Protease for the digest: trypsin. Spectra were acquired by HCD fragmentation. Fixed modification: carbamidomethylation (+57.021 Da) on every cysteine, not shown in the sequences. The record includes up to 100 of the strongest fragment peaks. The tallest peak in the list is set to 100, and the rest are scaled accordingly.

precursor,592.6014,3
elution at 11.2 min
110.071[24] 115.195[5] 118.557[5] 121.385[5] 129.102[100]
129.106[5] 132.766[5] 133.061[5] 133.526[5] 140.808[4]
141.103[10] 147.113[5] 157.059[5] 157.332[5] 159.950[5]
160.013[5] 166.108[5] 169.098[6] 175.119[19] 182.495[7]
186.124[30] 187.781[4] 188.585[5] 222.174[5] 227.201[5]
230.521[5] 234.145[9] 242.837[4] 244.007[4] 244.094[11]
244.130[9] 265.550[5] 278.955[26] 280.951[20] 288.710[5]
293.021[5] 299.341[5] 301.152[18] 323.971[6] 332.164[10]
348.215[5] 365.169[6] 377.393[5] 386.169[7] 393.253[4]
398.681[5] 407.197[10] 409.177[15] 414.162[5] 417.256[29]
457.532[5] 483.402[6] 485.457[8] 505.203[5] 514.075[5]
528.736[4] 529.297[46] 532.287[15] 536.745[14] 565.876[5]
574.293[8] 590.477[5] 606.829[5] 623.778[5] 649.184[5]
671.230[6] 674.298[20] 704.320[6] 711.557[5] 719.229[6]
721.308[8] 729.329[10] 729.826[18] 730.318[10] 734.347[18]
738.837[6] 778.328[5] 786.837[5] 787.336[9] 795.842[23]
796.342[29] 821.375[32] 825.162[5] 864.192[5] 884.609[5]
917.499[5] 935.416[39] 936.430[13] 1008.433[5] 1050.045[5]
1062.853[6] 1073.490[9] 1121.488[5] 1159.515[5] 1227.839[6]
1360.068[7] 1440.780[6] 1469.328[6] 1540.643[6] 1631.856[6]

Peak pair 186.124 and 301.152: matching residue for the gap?
The interval measures 115.028 and matches aspartate (D), residue mass 115.027.

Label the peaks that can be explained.
immonium H 110.071 | b2-NH3 169.098 | y1 175.119 | b2 186.124 | b3 301.152 | y3 417.256 | y4 532.287 | y9 2+ 536.745 | y11 2+ 623.778 | y12 2+ 674.298 | b7 704.320 | y13-H2O 2+ 729.329 | y13-NH3 2+ 729.826 | y6 734.347 | y14-H2O 2+ 786.837 | y14-NH3 2+ 787.336 | y14 2+ 795.842 | y14 2+ iso1 796.342 | y7 821.375 | y8 935.416 | y10 1159.515

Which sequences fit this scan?
GKDQTSSHNSSDDKNR
Confidence in the match: 99%
Competing matches: n/a

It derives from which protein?
Cytokine-like nuclear factor N-PAC (GLYR1, Q49A26), residues 95 to 110.

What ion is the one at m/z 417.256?
The annotation at m/z 417.256 is y3, which stands for the last 3 residues (KNR), charge 1+.

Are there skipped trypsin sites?
Yes; the enzyme missed 2, after K2 and K14.